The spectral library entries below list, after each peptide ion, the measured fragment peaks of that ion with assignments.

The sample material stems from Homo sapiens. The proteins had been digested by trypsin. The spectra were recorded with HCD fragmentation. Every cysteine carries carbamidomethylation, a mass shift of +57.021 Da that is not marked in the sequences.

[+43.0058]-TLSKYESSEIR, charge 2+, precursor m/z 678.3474
97.666 2
101.071 6
102.055 2 imm. E
110.072 15
112.087 2 imm. R-NH3
120.081 7
129.102 100
130.086 6
136.076 8 imm. Y
143.118 5
145.061 10 b1
147.113 10
158.093 2 y1-NH3
171.113 3
173.129 11 int LS-CO
175.119 26 y1
187.144 25
198.124 7 int SK-H2O
199.108 2
200.103 7
200.140 2
201.123 9 int LS
212.138 2
215.139 11
216.134 44 int SK
226.118 2
233.852 5
240.134 35 b2-H2O
244.166 2
251.150 2
253.093 10
258.144 13 b2
271.176 2 y2-NH3
288.203 30 y2
345.176 5 b3
366.178 11
379.201 2
417.247 2 y3
450.249 2
504.278 4 y4
506.259 12 y8++
540.771 2 y9-H2O++
549.774 10 y9++
565.272 15
591.310 29 y5
593.327 2
606.317 2 y10++
618.323 2 b5-H2O
619.307 2 b5-NH3
647.837 2
656.841 9
660.334 2
669.822 4
702.333 5
720.352 42 y6
724.308 2
808.399 2
865.405 4 y7-H2O
883.415 87 y7
978.458 2
1011.510 18 y8
1081.511 2 y9-NH3
1098.542 33 y9
1100.533 2
Certainty: fairly confident, 90%